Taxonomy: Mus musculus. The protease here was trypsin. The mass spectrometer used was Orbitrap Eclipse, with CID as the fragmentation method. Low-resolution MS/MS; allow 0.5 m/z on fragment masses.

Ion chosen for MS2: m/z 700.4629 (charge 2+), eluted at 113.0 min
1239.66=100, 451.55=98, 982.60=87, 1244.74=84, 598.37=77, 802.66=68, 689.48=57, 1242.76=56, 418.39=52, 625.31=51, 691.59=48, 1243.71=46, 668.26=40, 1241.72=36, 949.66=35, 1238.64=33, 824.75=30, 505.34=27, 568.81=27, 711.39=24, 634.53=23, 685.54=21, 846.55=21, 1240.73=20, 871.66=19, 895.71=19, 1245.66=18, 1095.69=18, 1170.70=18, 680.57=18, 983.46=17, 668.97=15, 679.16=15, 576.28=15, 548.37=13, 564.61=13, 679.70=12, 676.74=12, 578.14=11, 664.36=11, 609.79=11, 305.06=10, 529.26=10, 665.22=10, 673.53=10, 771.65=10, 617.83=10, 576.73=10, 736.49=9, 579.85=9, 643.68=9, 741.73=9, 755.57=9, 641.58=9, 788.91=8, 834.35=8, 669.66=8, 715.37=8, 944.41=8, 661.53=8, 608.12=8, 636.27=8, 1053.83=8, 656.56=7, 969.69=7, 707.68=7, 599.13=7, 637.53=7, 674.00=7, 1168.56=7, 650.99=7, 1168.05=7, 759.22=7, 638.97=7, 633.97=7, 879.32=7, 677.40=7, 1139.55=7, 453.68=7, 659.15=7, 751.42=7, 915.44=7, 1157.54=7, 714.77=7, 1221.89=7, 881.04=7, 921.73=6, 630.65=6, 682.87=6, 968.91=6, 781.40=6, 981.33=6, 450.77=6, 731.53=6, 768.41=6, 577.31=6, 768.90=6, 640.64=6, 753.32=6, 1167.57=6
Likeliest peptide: (tmtpro)-LSAILFK(tmtpro) - 0.50 / (tmtpro)-LSALLFK(tmtpro) - 0.50
What each peak is (first sequence):
y1: 451.55
y2: 598.37
y3: 711.39
y4: 824.75
y5: 895.71
y6: 982.60
b1: 418.39
b2: 505.34
b3: 576.28
b4: 689.48
b5: 802.66
b6: 949.66
a3: 548.37
a4: 661.53
parent-18^2: 691.59
y6 iso1: 983.46